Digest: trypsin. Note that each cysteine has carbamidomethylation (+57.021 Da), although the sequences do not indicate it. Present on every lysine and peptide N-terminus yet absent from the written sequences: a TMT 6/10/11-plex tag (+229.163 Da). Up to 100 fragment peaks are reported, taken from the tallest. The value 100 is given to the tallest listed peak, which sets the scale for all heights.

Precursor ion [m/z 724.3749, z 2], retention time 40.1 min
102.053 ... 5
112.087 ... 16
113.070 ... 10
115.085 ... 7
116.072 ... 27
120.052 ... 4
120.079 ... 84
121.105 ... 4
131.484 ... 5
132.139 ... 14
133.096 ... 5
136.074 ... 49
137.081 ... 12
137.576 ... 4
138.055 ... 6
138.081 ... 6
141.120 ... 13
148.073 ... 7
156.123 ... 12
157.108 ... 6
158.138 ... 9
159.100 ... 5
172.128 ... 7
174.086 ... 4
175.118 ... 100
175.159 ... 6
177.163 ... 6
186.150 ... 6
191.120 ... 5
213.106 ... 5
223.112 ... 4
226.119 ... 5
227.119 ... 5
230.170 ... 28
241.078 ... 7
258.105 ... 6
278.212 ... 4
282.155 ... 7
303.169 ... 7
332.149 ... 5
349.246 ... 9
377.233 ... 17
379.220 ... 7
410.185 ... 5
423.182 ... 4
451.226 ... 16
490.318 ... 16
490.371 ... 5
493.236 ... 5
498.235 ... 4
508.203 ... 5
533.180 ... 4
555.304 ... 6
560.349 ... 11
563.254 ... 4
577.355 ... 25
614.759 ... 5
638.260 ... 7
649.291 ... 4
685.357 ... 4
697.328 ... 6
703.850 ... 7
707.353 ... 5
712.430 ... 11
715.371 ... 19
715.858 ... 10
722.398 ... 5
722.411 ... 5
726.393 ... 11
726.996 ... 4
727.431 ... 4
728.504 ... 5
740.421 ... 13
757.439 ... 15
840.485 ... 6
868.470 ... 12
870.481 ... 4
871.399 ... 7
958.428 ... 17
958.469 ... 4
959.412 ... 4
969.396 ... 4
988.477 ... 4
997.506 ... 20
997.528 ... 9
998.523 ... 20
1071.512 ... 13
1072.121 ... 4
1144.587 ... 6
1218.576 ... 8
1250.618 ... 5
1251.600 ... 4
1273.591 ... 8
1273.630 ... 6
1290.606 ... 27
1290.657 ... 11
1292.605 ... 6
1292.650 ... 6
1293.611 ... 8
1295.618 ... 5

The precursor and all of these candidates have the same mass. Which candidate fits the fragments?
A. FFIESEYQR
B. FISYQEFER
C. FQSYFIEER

Answer: B, FISYQEFER. Count of matched b and y ions: 4 for A, 13 for B and 5 for C.

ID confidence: secure
Interpreted peaks: 175.12 = y1 | 451.23 = y3 | 871.40 = y6 | 958.43 = y7 | 1071.51 = y8 | 377.23 = b1 | 490.32 = b2 | 577.36 = b3 | 740.42 = b4 | 868.47 = b5 | 997.53 = b6 | 1144.59 = b7 | 1273.63 = b8 | 157.11 = y1-H2O | 563.25 = y4-NH3 | 722.41 = b4-H2O | 349.25 = a1 | 840.49 = a5 | 715.37 = prec-H2O++ | 715.86 = prec-NH3++ | 508.20 = internal SYQE | 112.09 = imm R-NH3 | 120.08 = imm F | 136.07 = imm Y | 230.17 = cleaved tag